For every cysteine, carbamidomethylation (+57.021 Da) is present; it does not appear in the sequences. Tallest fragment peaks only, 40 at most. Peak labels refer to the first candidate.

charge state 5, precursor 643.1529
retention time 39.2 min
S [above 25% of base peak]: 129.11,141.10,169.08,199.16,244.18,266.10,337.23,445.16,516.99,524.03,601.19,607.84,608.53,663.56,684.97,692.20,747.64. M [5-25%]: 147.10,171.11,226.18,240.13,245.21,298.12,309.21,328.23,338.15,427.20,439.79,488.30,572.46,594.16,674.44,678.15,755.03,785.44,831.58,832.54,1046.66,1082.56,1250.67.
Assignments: y1 (147.10), y2 (244.18), y6 (674.44), y12++ (663.56), y14++ (747.64), y16++ (831.58), b9++ (439.79), b11 (1046.66), b11++ (524.03), b13++ (607.84), b15++ (692.20), y1-H2O (129.11), y2-H2O (226.18), y7-H2O (785.44), y10-NH3 (1082.56), b2-H2O (240.13), b10++ or y4-H2O (488.30), b12++ or y17-H2O+++ (572.46)
Match: KEAAK(+14.02)PAPAPAPAPAPAPAPAPEAPKEPAFDPK
Match probability: 30%
Could also be: -
Neutral mass: 3210.728 Da

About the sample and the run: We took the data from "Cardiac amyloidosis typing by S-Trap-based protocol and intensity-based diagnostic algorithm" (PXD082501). Species sampled: Homo sapiens. Experimental condition: material: endomyocardial biopsy, amyloid-rich microdissected area; clinical group: cardiac amyloidosis; extract: S-Trap tryptic digest. Proteins were subjected to digestion with trypsin. Spectra from Orbitrap Fusion, fragmentation method HCD. Fragment m/z values are accurate only to about 0.5.